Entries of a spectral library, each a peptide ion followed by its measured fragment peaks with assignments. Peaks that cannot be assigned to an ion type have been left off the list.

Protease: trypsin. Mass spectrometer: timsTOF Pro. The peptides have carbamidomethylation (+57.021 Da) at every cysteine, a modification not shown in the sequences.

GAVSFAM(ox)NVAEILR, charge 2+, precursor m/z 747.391
444.226, int 5 (b5-18)
530.338, int 4 (y4)
533.275, int 7 (b6)
590.310, int 5 (y10^2)
601.370, int 15 (y5)
633.827, int 22 (y11^2)
680.305, int 3 (b7)
700.434, int 14 (y6)
794.362, int 4 (b8)
814.475, int 18 (y7)
893.420, int 12 (b9)
1032.555, int 13 (y9)
1093.494, int 6 (b11)
1365.721, int 12 (y12)
1493.778, int 100 (parent)
Posterior probability: 99%

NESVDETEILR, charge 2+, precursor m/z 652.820
244.093, int 14 (b2)
331.128, int 6 (b3)
412.182, int 26 (b4-18)
430.200, int 3 (b4)
530.332, int 12 (y4)
545.223, int 9 (b5)
595.795, int 4 (y10^2)
656.241, int 6 (b6-18)
742.405, int 5 (y6-18)
743.397, int 4 (y6-17)
760.419, int 22 (y6)
857.443, int 5 (y7-18)
875.447, int 46 (y7)
974.515, int 16 (y8)
1043.545, int 5 (y9-18)
1061.543, int 37 (y9)
1304.631, int 100 (parent)
Posterior probability: 99%

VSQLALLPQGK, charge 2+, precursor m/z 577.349
297.155, int 9 (b3-18)
315.168, int 9 (b3)
329.183, int 4 (SQL internal)
400.256, int 5 (a4)
411.227, int 5 (b4-17)
428.247, int 9 (b4)
429.246, int 85 (y4)
482.259, int 5 (b5-17)
484.301, int 16 (y9^2)
499.289, int 10 (b5)
527.814, int 7 (y10^2)
542.328, int 39 (y5)
568.346, int 10 (parent-18^2)
612.371, int 19 (b6)
655.413, int 53 (y6)
708.427, int 5 (b7-17)
725.448, int 6 (b7)
726.448, int 100 (y7)
839.533, int 58 (y8)
950.567, int 7 (b9)
967.590, int 23 (y9)
1054.625, int 4 (y10)
Posterior probability: 99%